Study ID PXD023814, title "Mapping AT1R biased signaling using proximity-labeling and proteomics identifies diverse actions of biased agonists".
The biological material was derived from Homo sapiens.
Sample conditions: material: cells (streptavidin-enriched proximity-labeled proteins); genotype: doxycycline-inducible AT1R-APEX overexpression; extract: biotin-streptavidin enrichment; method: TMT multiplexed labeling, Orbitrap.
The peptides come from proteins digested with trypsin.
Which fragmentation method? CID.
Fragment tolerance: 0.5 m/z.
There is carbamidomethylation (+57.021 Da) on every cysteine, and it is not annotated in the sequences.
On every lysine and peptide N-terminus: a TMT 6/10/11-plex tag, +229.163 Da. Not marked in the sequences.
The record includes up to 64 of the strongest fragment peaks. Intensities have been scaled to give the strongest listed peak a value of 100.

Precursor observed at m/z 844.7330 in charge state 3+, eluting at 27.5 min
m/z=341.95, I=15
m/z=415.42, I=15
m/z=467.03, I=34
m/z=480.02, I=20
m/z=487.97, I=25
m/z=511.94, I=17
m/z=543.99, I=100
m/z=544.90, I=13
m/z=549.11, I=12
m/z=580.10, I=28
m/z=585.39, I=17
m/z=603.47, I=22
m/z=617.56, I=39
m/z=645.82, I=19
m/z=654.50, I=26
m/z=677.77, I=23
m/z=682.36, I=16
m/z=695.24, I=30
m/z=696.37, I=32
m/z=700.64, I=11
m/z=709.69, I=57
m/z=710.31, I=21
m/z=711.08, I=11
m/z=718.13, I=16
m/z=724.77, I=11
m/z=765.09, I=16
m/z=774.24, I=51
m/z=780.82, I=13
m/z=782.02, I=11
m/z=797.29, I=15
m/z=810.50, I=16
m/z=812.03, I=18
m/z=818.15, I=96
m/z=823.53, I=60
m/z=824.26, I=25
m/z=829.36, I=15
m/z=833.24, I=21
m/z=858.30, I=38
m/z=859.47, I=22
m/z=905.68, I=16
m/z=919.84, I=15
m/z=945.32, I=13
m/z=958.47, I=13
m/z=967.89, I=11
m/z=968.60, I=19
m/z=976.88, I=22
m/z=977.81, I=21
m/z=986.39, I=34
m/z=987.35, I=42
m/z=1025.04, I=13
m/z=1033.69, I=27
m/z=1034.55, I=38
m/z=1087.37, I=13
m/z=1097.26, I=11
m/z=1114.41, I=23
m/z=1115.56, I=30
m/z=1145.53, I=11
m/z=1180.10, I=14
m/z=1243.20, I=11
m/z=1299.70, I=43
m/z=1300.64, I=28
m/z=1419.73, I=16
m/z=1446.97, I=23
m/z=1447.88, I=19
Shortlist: {"TVHDM(+15.99)EQFGQQQYDIYER": "99%"}
Intensity explained: 44% | Backbone bonds with an ion: 12 of 17 | Source protein: Plakophilin-4 (PKP4, Q99569) | Protein positions: 357-374 | Measured neutral mass: 2531.177 Da
Fragment assignments:
m/z=341.95, I=15 b4^2
m/z=415.42, I=15 b5^2
m/z=467.03, I=34 y3
m/z=480.02, I=20 n/a
m/z=487.97, I=25 n/a
m/z=511.94, I=17 n/a
m/z=543.99, I=100 b7^2
m/z=544.90, I=13 n/a
m/z=549.11, I=12 n/a
m/z=580.10, I=28 y4
m/z=585.39, I=17 n/a
m/z=603.47, I=22 n/a
m/z=617.56, I=39 b8^2
m/z=645.82, I=19 b9^2
m/z=654.50, I=26 n/a
m/z=677.77, I=23 n/a
m/z=682.36, I=16 b4
m/z=695.24, I=30 y5
m/z=696.37, I=32 n/a
m/z=700.64, I=11 n/a
m/z=709.69, I=57 b10^2
m/z=710.31, I=21 n/a
m/z=711.08, I=11 n/a
m/z=718.13, I=16 n/a
m/z=724.77, I=11 n/a
m/z=765.09, I=16 n/a
m/z=774.24, I=51 b11^2
m/z=780.82, I=13 n/a
m/z=782.02, I=11 n/a
m/z=797.29, I=15 n/a
m/z=810.50, I=16 n/a
m/z=812.03, I=18 n/a
m/z=818.15, I=96 n/a
m/z=823.53, I=60 n/a
m/z=824.26, I=25 n/a
m/z=829.36, I=15 b5
m/z=833.24, I=21 n/a
m/z=858.30, I=38 y6
m/z=859.47, I=22 y6 isotope
m/z=905.68, I=16 n/a
m/z=919.84, I=15 b13^2
m/z=945.32, I=13 n/a
m/z=958.47, I=13 b6
m/z=967.89, I=11 b14-H2O^2
m/z=968.60, I=19 n/a
m/z=976.88, I=22 b14^2
m/z=977.81, I=21 n/a
m/z=986.39, I=34 y7
m/z=987.35, I=42 n/a
m/z=1025.04, I=13 n/a
m/z=1033.69, I=27 b15^2
m/z=1034.55, I=38 n/a
m/z=1087.37, I=13 n/a
m/z=1097.26, I=11 n/a
m/z=1114.41, I=23 y8
m/z=1115.56, I=30 n/a
m/z=1145.53, I=11 n/a
m/z=1180.10, I=14 n/a
m/z=1243.20, I=11 n/a
m/z=1299.70, I=43 y10
m/z=1300.64, I=28 y10 isotope
m/z=1419.73, I=16 n/a
m/z=1446.97, I=23 n/a
m/z=1447.88, I=19 n/a